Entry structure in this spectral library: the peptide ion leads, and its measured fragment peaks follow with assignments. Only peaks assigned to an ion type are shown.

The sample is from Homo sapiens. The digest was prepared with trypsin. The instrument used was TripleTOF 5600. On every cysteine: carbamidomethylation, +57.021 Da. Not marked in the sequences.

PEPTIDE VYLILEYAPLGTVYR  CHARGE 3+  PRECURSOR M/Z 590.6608
BEGIN PEAKS
#1 <86.094, 18> = immonium L/I
#2 <227.174, 10> = internal-LI
#3 <263.136, 28> = b2
#4 <277.155, 10> = internal-YL
#5 <376.216, 14> = b3
#6 <394.225, 6> = y7-H2O^2
#7 <403.235, 30> = y7^2
#8 <489.302, 12> = b4
#9 <520.282, 8> = y9^2
#10 <538.302, 14> = y4
#11 <577.301, 9> = y5-H2O
#12 <595.331, 42> = y5
#13 <731.432, 10> = b6
#14 <788.435, 10> = y7-NH3
#15 <805.466, 100> = y7
#16 <876.481, 12> = y8
#17 <965.545, 12> = b8
END PEAKS
Match probability: 99%

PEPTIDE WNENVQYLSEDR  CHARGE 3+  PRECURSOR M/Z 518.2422
BEGIN PEAKS
#1 <86.096, 39> = immonium L/I
#2 <136.075, 27> = immonium Y
#3 <175.119, 15> = y1
#4 <284.108, 21> = b2-NH3
#5 <290.147, 28> = y2
#6 <301.133, 12> = b2
#7 <419.196, 18> = y3
#8 <488.211, 11> = y4-H2O
#9 <506.218, 73> = y4
#10 <527.188, 12> = b4-NH3
#11 <544.215, 28> = b4
#12 <601.292, 14> = y5-H2O
#13 <615.294, 18> = a5
#14 <619.313, 43> = y5
#15 <643.287, 30> = b5
#16 <754.310, 14> = b6-NH3
#17 <771.335, 15> = b6
#18 <782.364, 100> = y6
#19 <917.384, 16> = b7-NH3
#20 <934.413, 19> = b7
END PEAKS
Match probability: 99%